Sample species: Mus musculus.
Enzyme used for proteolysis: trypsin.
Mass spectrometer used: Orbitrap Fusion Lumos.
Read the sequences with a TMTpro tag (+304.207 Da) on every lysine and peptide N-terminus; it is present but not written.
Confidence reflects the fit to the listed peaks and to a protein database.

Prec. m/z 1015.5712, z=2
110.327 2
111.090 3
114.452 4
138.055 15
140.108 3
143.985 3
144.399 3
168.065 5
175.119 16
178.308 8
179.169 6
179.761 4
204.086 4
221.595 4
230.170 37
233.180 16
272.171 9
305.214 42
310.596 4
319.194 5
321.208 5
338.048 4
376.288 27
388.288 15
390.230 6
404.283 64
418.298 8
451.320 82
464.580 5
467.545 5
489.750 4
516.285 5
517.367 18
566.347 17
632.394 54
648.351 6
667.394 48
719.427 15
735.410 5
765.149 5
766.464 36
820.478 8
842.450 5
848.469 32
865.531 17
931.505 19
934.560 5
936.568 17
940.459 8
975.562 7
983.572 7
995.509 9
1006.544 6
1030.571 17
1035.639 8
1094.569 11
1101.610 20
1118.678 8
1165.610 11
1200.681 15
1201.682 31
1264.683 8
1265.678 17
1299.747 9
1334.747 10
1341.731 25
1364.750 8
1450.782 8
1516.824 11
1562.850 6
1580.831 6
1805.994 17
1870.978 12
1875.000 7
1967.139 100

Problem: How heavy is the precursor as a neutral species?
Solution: The neutral mass is 2029.128 Da, from (m/z − 1.00728) × 2.

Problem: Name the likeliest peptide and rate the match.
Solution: VLDSEM(ox)VAVVTDK
Probability: 0.99

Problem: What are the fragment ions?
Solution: 305.214 (intact tag), 376.288 (a_1), 404.283 (b_1), 451.320 (y_1), 517.367 (b_2), 566.347 (y_2), 632.394 (b_3), 667.394 (y_3), 719.427 (b_4), 766.464 (y_4), 820.478 (a_5), 848.469 (b_5), 865.531 (y_5), 931.505 (b_6-CH4SO), 936.568 (y_6), 983.572 (p-CH4SO++), 995.509 (b_6), 1030.571 (b_7-CH4SO), 1035.639 (y_7), 1094.569 (b_7), 1101.610 (b_8-CH4SO), 1118.678 (y_8-CH4SO), 1165.610 (b_8), 1200.681 (b_9-CH4SO), 1264.683 (b_9), 1299.747 (b_10-CH4SO), 1334.747 (y_10-CH4SO), 1562.850 (y_12-CH4SO)

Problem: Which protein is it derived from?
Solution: Semaphorin-3C (Sema3c, Q62181), residues 661 to 673.